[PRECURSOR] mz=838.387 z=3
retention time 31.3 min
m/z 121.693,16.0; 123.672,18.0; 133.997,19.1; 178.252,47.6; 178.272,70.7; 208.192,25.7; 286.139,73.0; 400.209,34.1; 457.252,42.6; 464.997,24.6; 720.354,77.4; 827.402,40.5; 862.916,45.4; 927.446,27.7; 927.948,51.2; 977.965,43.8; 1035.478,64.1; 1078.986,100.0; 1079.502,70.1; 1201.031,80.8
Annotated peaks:
- b3, 286.14
- y4, 457.25
- y14^2, 720.35
- y16^2, 827.40
- y17^2, 862.92
- y18^2, 927.45
- y18^2 isotope, 927.95
- y19^2, 977.97
- y20^2, 1035.48
- y21^2, 1078.99
Peptide candidates:
* LGDASDTEAVDGERGTAANPEPANR (90%)
Mods: none
Monoisotopic mass: 2512.1426 Da
Explained intensity: 58%
Protein: Centrosomal protein of 170 kDa protein B (Cep170b, Q80U49)
Protein positions: 1118-1142
Precursor neutral mass: 2512.139 Da
Residues the ladder does not order: L1-D3, V10-D11, G12-E21, P22-R25

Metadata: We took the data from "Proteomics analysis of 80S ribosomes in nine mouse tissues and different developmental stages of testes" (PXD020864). Source organism: Mus musculus. Recorded for this sample: material: brain; time: adult; extract: 80S ribosome (monosome) proteins. Proteolysis was carried out with trypsin. Fragmentation: HCD; instrument: Orbitrap Fusion Lumos.